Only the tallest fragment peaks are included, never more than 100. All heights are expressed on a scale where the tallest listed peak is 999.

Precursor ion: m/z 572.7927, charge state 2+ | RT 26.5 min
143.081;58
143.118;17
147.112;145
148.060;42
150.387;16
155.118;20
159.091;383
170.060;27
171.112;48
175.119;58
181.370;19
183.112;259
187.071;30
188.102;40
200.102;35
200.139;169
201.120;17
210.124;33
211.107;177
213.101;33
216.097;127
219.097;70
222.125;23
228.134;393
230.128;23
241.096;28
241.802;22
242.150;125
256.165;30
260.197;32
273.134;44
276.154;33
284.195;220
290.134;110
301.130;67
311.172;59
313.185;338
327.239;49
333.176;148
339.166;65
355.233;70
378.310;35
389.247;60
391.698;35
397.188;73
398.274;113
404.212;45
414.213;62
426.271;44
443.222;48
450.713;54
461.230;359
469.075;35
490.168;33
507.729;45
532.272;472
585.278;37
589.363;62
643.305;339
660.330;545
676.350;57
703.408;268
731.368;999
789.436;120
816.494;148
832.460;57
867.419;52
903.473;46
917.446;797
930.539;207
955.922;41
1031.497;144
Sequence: LNWAQAGAGEK
Confidence in the match: 99%
Other possibilities: none close
Mods: none; Matched intensity: 62%; Cleavages seen: 10 of 10; Stretches of unproven order: none
Matched peaks: 731.368 is y8 | 917.446 is y9 | 660.330 is y7 | 532.272 is y6 | 228.134 is b2 | 159.091 is W immonium | 461.230 is y5 | 643.305 is y7-NH3 | 211.107 is b2-NH3 | 200.139 is a2 | 333.176 is y3 | 147.112 is y1 | 1031.497 is y10 | 397.188 is b3-NH3 | 301.130 is internal NW | 414.213 is b3 | 450.713 is y9-NH3++ | 443.222 is y5-H2O | 507.729 is y10-NH3++ | 404.212 is y4 | 273.134 is internal NW-CO | 200.102 is internal AQ | 210.124 is b2-H2O | 276.154 is y2 | 187.071 is internal GE

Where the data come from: Biological source: Arabidopsis thaliana. The digesting enzyme was trypsin.